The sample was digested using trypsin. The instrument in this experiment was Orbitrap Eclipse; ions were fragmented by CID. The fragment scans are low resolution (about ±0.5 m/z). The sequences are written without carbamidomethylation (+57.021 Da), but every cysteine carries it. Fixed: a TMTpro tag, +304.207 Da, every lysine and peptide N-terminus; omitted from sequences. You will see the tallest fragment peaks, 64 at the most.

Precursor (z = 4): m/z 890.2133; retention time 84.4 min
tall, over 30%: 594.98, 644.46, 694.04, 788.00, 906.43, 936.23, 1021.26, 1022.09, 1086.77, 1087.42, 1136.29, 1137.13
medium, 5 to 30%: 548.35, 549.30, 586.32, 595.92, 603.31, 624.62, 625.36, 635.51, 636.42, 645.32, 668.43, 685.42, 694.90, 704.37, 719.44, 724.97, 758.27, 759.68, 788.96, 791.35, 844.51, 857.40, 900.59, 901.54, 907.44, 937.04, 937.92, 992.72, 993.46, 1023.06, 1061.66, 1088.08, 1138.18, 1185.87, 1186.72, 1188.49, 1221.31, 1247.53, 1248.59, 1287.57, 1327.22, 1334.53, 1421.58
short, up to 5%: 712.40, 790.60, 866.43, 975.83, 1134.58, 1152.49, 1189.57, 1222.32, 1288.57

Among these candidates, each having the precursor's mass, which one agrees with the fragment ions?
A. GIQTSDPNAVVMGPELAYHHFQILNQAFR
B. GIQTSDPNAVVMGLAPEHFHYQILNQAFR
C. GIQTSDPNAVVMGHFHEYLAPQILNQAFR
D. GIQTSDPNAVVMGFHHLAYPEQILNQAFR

B

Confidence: very high
Peak identities: y5 635.51; y9 1152.49; y14++ 900.59; y15++ 936.23; y15+++ 624.62; y16++ 992.72; y17++ 1021.26; y18++ 1086.77; y19++ 1136.29; y20++ 1185.87; y21++ 1221.31; b3 603.31; b4 704.37; b5 791.35; b6 906.43; b9 1188.49; b10 1287.57; b10++ 644.46; b11++ 694.04; b12++ 759.68; b17++ 993.46; b18++ 1061.66; y9-H2O 1134.58; b3-NH3 586.32; b14++ or y7-NH3 844.51; b6 iso1 907.44; b9 iso1 1189.57; b10 iso1 1288.57